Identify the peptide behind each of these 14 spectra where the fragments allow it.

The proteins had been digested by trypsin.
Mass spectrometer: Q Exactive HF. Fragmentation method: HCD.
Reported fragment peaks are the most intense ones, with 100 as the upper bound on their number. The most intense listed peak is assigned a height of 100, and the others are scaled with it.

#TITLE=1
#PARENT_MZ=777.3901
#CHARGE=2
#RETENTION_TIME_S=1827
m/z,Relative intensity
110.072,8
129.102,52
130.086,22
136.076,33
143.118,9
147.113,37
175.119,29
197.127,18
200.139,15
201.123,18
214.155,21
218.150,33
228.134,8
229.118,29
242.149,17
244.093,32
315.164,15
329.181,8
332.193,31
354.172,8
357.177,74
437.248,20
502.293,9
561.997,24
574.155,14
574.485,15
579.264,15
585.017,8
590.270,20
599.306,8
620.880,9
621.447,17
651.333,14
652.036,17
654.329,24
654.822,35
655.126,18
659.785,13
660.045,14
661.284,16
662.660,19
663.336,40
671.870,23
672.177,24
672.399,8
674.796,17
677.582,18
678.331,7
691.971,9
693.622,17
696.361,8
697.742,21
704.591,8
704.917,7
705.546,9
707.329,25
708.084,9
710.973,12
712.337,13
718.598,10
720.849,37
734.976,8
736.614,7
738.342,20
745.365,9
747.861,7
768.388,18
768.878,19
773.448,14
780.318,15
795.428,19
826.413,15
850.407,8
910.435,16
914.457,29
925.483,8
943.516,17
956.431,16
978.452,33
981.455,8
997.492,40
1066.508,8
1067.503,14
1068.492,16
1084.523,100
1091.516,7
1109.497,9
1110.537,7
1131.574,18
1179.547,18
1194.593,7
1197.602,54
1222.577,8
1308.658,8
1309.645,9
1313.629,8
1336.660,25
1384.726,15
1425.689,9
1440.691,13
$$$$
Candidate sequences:
1. IDQLSSDVQTLNAK + a sodium ion in place of a proton (+21.982 Da) (site open)	0.90
Labelled peaks: 147.113 = y1; 218.150 = y2; 332.193 = y3; 773.448 = y7; 997.492 = y9; 1084.523 = y10; 1197.602 = y11; 599.306 = y11(2+); 663.336 = y12(2+); 1440.691 = y13; 720.849 = y13(2+); 229.118 = b2; 357.177 = b3; 1109.497 = b10; 1222.577 = b11; 129.102 = y1-18; 130.086 = y1-17; 200.139 = y2-18; 315.164 = y3-17; 1066.508 = y10-18; 1067.503 = y10-17; 654.329 = y12-18(2+); 654.822 = y12-17(2+); 712.337 = y13-17(2+); 201.123 = a2; 329.181 = a3; 1194.593 = a11; 768.388 = prec-18(2+); 768.878 = prec-17(2+); 214.155 = int(QL-28); 228.134 = int(VQ); 242.149 = int(QL); 244.093 = int(DQ)

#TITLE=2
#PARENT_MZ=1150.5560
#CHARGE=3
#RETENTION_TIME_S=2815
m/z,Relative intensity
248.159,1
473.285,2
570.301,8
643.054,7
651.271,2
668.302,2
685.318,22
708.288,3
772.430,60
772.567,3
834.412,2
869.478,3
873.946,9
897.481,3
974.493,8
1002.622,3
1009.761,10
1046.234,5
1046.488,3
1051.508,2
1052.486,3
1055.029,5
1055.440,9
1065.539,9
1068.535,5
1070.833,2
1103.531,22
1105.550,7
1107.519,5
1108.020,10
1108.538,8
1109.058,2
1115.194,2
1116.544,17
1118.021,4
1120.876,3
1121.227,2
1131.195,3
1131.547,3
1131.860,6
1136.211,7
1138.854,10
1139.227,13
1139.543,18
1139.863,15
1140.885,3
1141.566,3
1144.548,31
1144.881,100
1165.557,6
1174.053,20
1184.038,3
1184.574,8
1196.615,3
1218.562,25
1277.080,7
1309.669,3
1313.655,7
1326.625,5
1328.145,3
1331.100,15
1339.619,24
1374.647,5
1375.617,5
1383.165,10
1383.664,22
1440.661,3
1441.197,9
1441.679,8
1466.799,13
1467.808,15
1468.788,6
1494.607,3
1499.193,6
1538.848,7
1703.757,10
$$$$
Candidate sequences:
1. QLGRDDIVWTYSGVRPLC(+57.02)DDESDSPQAVTR(+14.02)	0.35
2. something else	0.65
Labelled peaks: 772.430 = y7; 974.493 = y9; 1103.531 = y10; 1218.562 = y11; 1703.757 = y15; 1184.038 = y21(2+); 1277.080 = y22(2+); 1326.625 = y23(2+); 1383.165 = y24(2+); 1440.661 = y25(2+); 570.301 = b5; 685.318 = b6; 897.481 = b8; 873.946 = b15(2+); 1116.544 = b19(2+); 1174.053 = b20(2+); 1339.619 = b23(2+); 1374.647 = y24-17(2+); 668.302 = b6-17; 1065.539 = b9-18; 1108.020 = b19-17(2+); 1165.557 = b20-17(2+); 1331.100 = b23-17(2+); 869.478 = a8; 1144.548 = prec-18(3+); 1144.881 = prec-17(3+); 1383.664 = y24(2+) isotope

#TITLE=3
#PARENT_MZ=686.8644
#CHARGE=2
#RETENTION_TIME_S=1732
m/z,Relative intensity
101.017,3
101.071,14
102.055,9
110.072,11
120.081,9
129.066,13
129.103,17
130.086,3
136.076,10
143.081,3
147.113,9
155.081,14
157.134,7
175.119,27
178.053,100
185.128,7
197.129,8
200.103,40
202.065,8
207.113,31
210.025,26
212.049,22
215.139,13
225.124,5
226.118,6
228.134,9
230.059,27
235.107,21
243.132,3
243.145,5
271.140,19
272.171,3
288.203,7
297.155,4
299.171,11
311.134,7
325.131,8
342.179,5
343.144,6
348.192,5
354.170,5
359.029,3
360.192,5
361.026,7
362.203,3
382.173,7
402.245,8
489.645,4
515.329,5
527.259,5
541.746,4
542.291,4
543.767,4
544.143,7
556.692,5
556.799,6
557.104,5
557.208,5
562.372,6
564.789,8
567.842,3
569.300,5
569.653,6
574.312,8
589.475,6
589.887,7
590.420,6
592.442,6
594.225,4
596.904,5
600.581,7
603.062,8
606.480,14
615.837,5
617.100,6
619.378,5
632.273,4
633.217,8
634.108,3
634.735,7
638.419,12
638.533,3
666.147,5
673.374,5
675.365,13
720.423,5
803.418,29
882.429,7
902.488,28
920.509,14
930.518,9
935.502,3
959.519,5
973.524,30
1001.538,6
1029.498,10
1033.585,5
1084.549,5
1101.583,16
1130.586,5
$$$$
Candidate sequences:
1. GAAAQAVQC(+57.02)LNIR selected as M+1	0.99
Labelled peaks: 175.119 = y1; 288.203 = y2; 402.245 = y3; 515.329 = y4; 675.365 = y5; 803.418 = y6; 902.488 = y7; 973.524 = y8; 1101.583 = y9; 129.066 = b2; 200.103 = b3; 271.140 = b4; 569.300 = b7; 1084.549 = y9-17; 382.173 = b5-17; 101.071 = a2; 243.145 = a4; 299.171 = int(QAV); 342.179 = int(AAAQ)

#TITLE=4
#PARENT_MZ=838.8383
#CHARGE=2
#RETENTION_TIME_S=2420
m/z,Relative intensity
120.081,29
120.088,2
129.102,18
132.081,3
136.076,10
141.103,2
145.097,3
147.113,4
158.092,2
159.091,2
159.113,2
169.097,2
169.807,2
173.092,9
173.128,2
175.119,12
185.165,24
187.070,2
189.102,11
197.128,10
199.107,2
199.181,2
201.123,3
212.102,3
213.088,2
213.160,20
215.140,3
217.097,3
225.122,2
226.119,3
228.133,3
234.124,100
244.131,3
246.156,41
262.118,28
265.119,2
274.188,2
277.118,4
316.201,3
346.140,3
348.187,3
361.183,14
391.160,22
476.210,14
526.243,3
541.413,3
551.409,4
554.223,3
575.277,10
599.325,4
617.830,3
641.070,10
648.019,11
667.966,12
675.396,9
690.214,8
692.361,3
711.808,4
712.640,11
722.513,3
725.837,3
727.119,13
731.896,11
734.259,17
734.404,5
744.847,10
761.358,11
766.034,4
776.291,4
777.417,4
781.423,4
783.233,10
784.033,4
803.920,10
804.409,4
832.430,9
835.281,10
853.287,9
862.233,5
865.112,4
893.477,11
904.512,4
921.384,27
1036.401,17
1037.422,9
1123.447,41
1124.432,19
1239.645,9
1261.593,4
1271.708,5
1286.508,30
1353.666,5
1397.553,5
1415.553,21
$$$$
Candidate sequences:
1. (+57.02)-GFEYSDC(+57.02)WVDDAR	0.65
2. something else	0.35
Labelled peaks: 175.119 = y1; 246.156 = y2; 361.183 = y3; 476.210 = y4; 575.277 = y5; 761.358 = y6; 921.384 = y7; 1123.447 = y9; 1286.508 = y10; 1415.553 = y11; 262.118 = b2; 391.160 = b3; 554.223 = b4; 158.092 = y1-17; 1397.553 = y11-18; 234.124 = a2; 187.070 = int(DA); 277.118 = int(FE); 120.081 = imm. F; 136.076 = imm. Y; 159.091 = imm. W

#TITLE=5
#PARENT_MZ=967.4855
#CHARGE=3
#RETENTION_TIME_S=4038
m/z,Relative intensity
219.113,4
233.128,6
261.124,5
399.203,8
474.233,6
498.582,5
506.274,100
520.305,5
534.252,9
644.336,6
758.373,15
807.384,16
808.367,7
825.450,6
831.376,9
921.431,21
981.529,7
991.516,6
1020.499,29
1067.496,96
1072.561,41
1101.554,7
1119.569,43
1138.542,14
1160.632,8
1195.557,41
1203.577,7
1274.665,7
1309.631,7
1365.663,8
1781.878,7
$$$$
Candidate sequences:
1. VK(+58.01)DSNGVYVVPAFTGLGAPYWDPYAR	0.35
2. something else	0.65
Labelled peaks: 506.274 = y4; 807.384 = y6; 1067.496 = y8; 534.252 = y8(2+); 1138.542 = y9; 1195.557 = y10; 1365.663 = y12; 1781.878 = y16; 758.373 = b7; 921.431 = b8; 1020.499 = b9; 1119.569 = b10; 644.336 = b12(2+); 1101.554 = b10-18; 219.113 = int(AF); 233.128 = int(PY-28); 261.124 = int(PY); 474.233 = int(PAFTG)

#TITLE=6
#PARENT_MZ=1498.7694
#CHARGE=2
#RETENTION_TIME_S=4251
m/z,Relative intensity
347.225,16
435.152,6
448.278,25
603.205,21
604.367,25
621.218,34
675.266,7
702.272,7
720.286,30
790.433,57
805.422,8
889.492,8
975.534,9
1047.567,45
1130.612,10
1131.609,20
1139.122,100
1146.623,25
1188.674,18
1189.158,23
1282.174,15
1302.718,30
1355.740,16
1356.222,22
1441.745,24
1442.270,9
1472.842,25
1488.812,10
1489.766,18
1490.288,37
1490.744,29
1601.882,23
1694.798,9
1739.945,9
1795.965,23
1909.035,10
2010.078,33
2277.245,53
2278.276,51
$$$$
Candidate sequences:
1. N(+0.98)GDFGEVPGITLGHEGVGVVTAVGEGVTSLK	0.70
2. something else	0.30
Labelled peaks: 347.225 = y3; 448.278 = y4; 604.367 = y6; 790.433 = y8; 889.492 = y9; 1472.842 = y16; 1601.882 = y17; 1795.965 = y19; 1909.035 = y20; 2010.078 = y21; 2277.245 = y24; 1139.122 = y24(2+); 1188.674 = y25(2+); 435.152 = b4; 621.218 = b6; 720.286 = b7; 1130.612 = y24-17(2+); 603.205 = b6-18; 702.272 = b7-18; 1489.766 = prec-18(2+)

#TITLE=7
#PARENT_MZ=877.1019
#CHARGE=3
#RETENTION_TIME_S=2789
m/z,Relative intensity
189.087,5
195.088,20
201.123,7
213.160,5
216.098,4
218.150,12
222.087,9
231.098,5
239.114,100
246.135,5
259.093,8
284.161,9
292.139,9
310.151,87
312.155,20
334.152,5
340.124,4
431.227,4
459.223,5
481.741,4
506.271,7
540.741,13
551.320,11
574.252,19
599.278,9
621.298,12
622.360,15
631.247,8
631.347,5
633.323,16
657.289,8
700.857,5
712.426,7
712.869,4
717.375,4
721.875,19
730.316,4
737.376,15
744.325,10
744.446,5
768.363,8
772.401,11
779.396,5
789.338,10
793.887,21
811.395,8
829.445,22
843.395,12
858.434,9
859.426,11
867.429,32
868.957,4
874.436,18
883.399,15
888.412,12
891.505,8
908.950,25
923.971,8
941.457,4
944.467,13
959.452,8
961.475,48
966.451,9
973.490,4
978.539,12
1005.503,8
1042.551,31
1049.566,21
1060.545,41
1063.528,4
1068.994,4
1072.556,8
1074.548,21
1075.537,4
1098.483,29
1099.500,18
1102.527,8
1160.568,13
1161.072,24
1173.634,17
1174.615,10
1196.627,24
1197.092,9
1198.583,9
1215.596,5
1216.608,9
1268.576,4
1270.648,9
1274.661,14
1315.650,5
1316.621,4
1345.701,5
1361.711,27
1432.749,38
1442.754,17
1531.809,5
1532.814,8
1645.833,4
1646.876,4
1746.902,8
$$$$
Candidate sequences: no peptide assigned

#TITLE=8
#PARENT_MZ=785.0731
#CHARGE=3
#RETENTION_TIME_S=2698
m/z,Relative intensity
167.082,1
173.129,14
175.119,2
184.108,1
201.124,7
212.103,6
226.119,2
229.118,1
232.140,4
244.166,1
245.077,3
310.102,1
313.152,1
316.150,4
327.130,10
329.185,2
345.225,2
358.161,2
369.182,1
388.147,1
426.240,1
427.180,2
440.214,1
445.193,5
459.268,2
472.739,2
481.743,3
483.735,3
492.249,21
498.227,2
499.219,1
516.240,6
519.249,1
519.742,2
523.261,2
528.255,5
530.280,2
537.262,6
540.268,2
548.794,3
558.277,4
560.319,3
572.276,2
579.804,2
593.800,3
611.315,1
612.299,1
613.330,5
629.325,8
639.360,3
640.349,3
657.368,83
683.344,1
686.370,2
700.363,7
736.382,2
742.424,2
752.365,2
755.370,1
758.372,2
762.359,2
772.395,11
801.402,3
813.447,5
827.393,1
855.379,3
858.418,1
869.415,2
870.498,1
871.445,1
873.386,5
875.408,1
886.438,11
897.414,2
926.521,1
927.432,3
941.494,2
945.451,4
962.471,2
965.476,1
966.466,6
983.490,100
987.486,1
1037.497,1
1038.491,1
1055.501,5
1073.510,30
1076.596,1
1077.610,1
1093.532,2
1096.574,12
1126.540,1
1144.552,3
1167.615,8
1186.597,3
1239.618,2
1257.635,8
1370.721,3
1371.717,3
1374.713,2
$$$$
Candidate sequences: not identified

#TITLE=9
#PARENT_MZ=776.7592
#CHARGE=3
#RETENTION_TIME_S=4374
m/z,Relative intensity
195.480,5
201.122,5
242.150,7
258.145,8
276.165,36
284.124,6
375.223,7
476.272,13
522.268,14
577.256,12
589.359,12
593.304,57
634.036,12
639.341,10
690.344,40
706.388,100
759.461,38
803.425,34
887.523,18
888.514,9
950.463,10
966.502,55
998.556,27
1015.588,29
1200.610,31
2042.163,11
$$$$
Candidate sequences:
1. DLVH(+57.02)AIPYYAIQQGLLTVEK	0.35
2. (+57.02)-DLVHAIPYYAIQQGLLTVEK	0.25
3. D(+57.02)LVHAIPYYAIQQGLLTVEK	0.10
4. something else	0.30
The doubt is over which residue is modified.
Labelled peaks, assuming the first: 375.223 = y3; 476.272 = y4; 589.359 = y5; 759.461 = y7; 887.523 = y8; 1015.588 = y9; 522.268 = b4; 593.304 = b5; 706.388 = b6; 966.502 = b8; 1200.610 = b10; 258.145 = y2-18; 998.556 = y9-17; 201.122 = a2; 242.150 = int(IQ)

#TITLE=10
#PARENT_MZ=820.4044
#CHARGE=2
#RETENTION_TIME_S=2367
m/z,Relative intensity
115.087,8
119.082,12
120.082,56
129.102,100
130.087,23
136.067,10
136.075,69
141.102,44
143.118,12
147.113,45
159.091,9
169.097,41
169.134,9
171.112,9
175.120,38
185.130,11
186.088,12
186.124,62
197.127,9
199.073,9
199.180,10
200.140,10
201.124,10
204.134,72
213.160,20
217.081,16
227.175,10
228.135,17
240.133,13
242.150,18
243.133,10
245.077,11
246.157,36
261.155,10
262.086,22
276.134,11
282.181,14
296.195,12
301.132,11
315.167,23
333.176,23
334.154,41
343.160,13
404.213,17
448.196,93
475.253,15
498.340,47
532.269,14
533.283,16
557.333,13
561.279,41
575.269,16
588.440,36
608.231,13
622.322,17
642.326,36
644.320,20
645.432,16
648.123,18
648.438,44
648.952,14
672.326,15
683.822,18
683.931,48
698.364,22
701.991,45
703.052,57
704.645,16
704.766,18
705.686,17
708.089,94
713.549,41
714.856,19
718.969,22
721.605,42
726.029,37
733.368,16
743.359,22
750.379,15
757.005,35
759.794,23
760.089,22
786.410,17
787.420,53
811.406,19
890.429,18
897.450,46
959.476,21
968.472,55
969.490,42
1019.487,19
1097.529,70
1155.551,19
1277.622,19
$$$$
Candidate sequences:
1. EDLK(+57.02)EAFQFAAEGK	0.70
2. something else	0.30
Labelled peaks: 147.113 = y1; 204.134 = y2; 333.176 = y3; 404.213 = y4; 475.253 = y5; 622.322 = y6; 750.379 = y7; 897.450 = y8; 968.472 = y9; 1097.529 = y10; 698.364 = y12(2+); 245.077 = b2; 672.326 = b5; 743.359 = b6; 890.429 = b7; 129.102 = y1-18; 130.087 = y1-17; 186.124 = y2-18; 315.167 = y3-18; 217.081 = a2; 811.406 = prec-18(2+); 120.082 = imm. F

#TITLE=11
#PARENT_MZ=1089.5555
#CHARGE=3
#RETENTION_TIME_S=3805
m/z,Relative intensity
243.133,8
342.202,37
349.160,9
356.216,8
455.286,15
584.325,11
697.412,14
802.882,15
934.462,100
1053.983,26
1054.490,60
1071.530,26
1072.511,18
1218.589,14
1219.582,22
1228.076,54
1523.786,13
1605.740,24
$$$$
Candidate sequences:
1. LVEIIELPNHPWFVAC(+57.02)QFHPEFTSTPR selected as M+2	0.90
Labelled peaks: 934.462 = y8; 1071.530 = y9; 1218.589 = y10; 1228.076 = y20(2+); 342.202 = b3; 455.286 = b4; 697.412 = b6; 1054.490 = y9-17; 243.133 = int(EI); 349.160 = int(PNH); 356.216 = int(EII); 1219.582 = y10 isotope

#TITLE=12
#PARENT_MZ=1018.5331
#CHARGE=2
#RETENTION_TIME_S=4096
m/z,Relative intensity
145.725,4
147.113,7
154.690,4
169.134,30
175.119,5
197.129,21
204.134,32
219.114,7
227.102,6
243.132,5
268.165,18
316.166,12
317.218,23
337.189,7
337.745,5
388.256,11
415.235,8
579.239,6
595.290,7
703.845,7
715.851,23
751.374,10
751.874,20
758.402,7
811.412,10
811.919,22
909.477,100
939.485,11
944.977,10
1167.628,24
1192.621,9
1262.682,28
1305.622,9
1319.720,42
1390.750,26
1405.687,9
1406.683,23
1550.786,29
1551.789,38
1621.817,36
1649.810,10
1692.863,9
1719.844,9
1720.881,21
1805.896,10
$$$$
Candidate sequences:
1. FAPVAC(+57.02)AGPLLSAELEALGK + a sodium ion in place of a proton (+21.982 Da) (site open)	0.90
Labelled peaks: 147.113 = y1; 204.134 = y2; 317.218 = y3; 388.256 = y4; 939.485 = y9; 1262.682 = y12; 1319.720 = y13; 1390.750 = y14; 1550.786 = y15; 1621.817 = y16; 811.412 = y16(2+); 1720.881 = y17; 909.477 = y18(2+); 219.114 = b2; 316.166 = b3; 415.235 = b4; 1406.683 = b14; 1719.844 = b17; 169.134 = int(PV-28); 197.129 = int(PV); 243.132 = int(LE); 268.165 = int(APV); 1551.789 = y15 isotope

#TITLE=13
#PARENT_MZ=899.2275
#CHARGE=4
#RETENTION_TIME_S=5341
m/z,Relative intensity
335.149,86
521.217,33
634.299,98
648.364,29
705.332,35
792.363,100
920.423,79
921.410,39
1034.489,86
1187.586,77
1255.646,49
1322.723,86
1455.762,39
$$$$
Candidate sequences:
1. TNPLLTPFSLPPFSAIRPEDIVPAVQSALADC(+57.02)R selected as M+1	0.50
2. TN(+0.98)PLLTPFSLPPFSAIRPEDIVPAVQSALADC(+57.02)R	0.05
3. something else	0.45
Deamidation and a 13C precursor both add about 1 Da.
Labelled peaks, assuming the first: 335.149 = y2; 521.217 = y4; 634.299 = y5; 705.332 = y6; 792.363 = y7; 920.423 = y8; 1187.586 = y11

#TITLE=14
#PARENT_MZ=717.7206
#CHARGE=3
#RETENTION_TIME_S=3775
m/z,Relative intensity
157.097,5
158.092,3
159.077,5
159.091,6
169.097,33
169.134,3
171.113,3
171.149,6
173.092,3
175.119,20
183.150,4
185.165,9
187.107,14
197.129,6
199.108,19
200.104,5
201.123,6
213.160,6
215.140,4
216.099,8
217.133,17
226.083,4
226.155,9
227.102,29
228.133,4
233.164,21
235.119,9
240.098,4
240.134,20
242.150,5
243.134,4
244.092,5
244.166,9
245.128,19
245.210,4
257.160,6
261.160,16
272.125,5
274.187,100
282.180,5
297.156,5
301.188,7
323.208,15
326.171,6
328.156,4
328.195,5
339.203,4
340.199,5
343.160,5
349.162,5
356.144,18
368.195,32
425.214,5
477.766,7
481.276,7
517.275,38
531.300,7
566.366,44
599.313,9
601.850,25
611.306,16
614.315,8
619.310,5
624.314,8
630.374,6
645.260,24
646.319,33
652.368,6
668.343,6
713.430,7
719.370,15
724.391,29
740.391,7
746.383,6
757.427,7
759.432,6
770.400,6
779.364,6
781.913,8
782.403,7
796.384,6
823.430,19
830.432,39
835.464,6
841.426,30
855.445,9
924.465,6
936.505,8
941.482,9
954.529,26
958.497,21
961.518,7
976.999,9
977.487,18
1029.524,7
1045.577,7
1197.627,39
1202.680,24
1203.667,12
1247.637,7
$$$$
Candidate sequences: no peptide assigned